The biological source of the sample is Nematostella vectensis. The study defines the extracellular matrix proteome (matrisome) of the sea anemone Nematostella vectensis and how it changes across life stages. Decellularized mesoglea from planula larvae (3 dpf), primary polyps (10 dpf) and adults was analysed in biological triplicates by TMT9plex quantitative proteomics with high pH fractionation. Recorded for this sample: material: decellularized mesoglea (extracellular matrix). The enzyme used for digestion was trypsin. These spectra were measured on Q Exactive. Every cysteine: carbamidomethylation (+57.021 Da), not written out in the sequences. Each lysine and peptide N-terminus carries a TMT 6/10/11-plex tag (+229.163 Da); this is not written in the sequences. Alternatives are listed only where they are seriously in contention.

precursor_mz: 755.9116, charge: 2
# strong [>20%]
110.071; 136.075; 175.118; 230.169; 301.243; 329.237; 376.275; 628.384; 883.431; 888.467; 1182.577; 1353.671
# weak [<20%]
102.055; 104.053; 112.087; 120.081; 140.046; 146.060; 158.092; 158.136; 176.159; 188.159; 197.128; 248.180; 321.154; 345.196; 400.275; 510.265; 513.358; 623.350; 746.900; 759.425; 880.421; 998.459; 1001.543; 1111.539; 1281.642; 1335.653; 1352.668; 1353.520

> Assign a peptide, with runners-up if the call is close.
VALDMEITAYR
Estimated probability: 99%

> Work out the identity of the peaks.
230.169 -> cleaved tag | 175.118 -> y1 | 888.467 -> b6 | 628.384 -> b4 | 883.431 -> y7 | 1182.577 -> y10 | 301.243 -> a1 | 329.237 -> b1 | 136.075 -> immonium Y | 400.275 -> b2 | 623.350 -> y5 | 759.425 -> b5 | 321.154 -> y2-NH3 | 513.358 -> b3 | 102.055 -> immonium E | 1111.539 -> y9 | 998.459 -> y8 | 158.092 -> y1-NH3 | 104.053 -> immonium M | 1001.543 -> b7 | 510.265 -> y4 | 112.087 -> immonium R-NH3 | 746.900 -> prec-H2O^2+

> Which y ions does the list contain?
y1, y4, y5, y7, y8, y9 and y10.